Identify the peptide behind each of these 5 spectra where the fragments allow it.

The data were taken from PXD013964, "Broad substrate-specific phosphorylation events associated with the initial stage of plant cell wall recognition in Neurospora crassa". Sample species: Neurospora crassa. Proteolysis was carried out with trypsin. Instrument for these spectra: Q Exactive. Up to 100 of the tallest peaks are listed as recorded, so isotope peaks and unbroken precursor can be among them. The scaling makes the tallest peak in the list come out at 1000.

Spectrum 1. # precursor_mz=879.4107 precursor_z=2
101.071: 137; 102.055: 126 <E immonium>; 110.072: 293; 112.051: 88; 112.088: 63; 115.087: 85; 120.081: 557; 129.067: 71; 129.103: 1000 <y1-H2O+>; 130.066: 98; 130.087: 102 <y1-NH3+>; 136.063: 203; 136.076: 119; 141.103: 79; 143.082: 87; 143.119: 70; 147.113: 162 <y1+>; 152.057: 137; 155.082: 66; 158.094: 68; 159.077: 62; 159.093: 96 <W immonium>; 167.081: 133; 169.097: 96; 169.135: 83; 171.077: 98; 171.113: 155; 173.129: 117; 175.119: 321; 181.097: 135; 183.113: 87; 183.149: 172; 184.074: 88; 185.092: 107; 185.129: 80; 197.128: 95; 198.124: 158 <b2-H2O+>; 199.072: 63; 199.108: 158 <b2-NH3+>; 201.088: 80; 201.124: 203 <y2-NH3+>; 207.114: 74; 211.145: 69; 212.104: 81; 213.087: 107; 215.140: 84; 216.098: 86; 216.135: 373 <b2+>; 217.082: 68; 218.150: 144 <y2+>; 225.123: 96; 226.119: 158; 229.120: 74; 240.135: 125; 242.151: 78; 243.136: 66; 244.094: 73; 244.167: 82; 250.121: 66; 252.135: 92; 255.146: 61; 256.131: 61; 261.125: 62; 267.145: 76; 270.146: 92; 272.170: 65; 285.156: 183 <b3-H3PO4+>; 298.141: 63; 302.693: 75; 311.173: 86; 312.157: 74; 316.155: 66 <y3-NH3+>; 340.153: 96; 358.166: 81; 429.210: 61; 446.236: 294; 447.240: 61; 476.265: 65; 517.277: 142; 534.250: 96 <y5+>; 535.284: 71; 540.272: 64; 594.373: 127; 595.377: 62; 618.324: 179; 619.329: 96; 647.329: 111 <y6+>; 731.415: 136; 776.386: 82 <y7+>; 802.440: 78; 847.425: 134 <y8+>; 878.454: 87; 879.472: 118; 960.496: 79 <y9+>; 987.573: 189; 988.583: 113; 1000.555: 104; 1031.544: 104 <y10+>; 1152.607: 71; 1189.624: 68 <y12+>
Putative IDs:
  SKS[Phospho]WSAALAELNSDAK (70%)
  SKSWS[Phospho]AALAELNSDAK (25%)

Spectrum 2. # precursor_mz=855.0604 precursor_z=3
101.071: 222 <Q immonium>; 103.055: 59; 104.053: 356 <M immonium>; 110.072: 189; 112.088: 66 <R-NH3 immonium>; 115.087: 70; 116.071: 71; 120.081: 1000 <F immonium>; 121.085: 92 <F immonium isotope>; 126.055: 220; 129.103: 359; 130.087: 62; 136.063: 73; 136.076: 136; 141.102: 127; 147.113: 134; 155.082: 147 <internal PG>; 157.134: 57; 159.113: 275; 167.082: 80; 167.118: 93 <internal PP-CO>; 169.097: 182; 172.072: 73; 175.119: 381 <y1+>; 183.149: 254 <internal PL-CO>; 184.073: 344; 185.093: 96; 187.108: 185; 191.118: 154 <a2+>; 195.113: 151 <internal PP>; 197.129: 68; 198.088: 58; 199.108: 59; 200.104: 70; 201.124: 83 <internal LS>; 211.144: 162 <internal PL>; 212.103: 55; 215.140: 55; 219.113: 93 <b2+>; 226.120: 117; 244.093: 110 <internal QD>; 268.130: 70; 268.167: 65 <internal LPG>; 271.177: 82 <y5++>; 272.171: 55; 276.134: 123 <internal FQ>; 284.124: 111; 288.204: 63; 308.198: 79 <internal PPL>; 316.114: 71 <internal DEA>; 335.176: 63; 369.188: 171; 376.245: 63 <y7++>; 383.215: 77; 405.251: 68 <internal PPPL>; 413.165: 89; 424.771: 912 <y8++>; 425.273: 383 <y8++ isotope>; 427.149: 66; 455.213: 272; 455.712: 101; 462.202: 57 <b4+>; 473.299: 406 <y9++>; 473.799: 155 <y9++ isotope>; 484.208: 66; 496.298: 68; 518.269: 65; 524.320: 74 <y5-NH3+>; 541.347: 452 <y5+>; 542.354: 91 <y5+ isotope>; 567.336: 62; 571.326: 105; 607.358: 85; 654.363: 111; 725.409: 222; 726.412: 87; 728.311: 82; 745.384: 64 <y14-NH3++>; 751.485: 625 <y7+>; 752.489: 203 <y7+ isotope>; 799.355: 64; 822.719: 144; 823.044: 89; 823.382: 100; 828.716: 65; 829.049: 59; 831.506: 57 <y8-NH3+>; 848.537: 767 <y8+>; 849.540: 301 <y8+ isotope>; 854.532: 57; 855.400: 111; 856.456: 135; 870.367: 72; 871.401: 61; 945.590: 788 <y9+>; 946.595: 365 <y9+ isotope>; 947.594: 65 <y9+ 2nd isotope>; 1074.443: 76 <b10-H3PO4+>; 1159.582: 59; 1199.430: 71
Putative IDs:
  AFQDEALS[Phospho]DDLSDMPPPLPGLVR (50%)
  AFQDEALSDDLS[Phospho]DMPPPLPGLVR (50%)

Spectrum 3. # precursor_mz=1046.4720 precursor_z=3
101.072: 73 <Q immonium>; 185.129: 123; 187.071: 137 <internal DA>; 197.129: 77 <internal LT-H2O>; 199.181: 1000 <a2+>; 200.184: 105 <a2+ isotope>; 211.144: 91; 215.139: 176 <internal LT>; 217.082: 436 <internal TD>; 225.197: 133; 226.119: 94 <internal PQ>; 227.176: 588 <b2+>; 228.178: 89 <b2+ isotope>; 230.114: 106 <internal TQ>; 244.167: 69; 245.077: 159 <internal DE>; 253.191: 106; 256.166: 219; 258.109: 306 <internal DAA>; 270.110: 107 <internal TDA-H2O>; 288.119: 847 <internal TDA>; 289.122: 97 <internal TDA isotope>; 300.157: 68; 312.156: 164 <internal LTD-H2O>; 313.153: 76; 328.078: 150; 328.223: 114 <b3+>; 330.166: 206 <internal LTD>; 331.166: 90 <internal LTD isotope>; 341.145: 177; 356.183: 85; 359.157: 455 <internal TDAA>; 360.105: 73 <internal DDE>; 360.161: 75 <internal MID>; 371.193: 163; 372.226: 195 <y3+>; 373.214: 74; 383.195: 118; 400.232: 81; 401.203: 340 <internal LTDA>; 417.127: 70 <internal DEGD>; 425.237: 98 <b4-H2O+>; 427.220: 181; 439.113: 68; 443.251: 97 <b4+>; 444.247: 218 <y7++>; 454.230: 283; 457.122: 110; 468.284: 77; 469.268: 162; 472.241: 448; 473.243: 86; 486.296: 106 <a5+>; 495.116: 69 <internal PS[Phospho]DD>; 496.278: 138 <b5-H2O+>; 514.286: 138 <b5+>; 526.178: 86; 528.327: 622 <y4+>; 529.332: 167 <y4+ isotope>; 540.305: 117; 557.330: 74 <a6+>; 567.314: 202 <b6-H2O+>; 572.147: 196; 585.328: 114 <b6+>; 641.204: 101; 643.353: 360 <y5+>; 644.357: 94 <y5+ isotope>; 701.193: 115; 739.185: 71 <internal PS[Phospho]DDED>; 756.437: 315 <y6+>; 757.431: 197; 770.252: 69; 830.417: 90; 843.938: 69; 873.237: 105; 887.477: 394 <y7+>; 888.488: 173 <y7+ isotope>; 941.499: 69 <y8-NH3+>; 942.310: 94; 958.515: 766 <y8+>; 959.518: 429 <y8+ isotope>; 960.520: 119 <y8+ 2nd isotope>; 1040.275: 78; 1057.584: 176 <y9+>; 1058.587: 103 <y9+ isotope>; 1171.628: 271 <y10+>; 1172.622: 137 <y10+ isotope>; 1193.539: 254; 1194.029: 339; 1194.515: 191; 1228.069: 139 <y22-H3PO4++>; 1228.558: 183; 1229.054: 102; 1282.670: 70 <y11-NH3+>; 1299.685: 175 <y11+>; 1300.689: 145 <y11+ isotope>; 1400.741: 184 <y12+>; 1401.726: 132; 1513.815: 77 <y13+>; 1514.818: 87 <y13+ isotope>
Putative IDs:
  LLTDAAPS[Phospho]DDEDEGDLTQNVAMIDRPQK (99%)

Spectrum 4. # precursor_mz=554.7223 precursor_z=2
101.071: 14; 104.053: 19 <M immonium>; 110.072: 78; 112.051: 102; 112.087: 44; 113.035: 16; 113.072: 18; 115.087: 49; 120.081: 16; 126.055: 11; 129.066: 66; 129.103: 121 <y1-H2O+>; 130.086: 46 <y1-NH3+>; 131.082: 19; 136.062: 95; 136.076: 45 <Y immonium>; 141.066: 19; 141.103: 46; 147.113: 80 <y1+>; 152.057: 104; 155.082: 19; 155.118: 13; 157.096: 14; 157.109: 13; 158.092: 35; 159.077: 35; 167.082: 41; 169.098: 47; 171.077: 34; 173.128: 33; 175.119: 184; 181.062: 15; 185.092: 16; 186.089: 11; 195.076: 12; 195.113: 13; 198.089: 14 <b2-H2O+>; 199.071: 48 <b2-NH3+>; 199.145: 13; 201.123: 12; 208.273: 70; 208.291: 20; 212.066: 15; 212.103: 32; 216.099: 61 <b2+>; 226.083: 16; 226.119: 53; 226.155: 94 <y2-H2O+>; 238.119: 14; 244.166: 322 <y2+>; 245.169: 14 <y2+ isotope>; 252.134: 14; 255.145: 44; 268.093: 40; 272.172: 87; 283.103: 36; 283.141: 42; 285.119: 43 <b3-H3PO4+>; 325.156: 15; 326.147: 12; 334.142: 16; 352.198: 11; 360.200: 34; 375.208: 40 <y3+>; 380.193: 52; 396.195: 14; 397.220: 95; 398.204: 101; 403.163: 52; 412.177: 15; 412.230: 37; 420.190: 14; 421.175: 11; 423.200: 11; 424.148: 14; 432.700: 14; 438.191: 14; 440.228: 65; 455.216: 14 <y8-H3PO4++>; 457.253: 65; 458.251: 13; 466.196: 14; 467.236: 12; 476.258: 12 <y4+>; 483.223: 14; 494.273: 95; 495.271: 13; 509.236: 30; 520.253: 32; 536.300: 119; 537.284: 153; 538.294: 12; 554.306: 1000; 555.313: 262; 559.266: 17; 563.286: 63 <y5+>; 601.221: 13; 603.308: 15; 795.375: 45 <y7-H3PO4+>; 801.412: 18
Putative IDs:
  TNS[Phospho]YSTMPK (98%)

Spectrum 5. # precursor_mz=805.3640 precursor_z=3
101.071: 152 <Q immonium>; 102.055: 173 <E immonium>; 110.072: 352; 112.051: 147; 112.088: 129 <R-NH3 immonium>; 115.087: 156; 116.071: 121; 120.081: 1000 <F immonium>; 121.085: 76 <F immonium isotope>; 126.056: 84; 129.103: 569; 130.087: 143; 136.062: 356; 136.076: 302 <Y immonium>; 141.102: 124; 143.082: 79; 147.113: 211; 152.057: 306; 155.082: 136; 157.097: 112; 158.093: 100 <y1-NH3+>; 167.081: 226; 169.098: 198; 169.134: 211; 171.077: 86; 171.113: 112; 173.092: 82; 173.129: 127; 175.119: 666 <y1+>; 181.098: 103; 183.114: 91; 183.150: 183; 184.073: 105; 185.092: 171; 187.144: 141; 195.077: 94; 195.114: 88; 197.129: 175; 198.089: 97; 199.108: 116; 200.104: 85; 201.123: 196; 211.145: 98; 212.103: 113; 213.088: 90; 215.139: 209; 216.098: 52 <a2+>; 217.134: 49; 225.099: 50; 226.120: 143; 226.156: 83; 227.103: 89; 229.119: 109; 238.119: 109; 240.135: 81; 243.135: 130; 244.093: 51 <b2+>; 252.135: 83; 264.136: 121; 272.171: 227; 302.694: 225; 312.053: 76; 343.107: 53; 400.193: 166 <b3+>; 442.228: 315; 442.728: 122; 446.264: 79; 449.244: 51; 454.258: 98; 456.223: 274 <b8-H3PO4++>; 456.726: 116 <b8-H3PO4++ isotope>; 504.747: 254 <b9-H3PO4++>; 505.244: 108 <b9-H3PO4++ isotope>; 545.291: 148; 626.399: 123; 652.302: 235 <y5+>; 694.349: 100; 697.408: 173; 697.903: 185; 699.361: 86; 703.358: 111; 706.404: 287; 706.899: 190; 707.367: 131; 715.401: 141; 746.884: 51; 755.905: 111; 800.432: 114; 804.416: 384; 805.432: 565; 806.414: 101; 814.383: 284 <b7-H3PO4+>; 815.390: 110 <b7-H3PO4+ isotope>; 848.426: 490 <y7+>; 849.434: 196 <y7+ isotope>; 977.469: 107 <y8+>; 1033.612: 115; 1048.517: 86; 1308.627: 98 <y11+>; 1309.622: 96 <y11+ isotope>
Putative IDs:
  DQRPTFS[Phospho]PPPYAEPVFSNER (90%)
  DQRPT[Phospho]FSPPPYAEPVFSNER (5%)